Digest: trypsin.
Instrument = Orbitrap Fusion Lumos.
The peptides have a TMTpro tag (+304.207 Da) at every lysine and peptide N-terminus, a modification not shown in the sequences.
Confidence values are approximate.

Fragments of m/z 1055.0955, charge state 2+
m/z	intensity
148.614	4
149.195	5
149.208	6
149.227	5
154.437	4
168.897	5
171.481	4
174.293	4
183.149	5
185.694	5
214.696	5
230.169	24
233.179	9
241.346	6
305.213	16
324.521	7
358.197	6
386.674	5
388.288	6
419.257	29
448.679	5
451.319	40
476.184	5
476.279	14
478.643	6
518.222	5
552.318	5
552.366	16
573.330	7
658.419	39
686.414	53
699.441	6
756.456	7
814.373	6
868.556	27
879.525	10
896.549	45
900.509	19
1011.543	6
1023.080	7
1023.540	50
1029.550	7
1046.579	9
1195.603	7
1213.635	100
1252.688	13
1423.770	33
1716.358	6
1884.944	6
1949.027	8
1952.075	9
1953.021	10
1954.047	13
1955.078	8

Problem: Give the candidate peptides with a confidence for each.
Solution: NGPLPIPSEGSGFTK
Probability: 0.99
Other possibilities: n/a

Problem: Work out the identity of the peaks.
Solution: 451.32 is y1; 552.37 is y2; 699.44 is y3; 756.46 is y4; 900.51 is y6; 1029.55 is y7; 1213.64 is y9; 1423.77 is y11; 419.26 is b1; 476.28 is b2; 573.33 is b3; 686.41 is b4; 896.55 is b6; 1011.54 is y7-H2O; 879.53 is b6-NH3; 658.42 is a4; 868.56 is a6; 1046.58 is prec-NH3^2; 305.21 is whole tag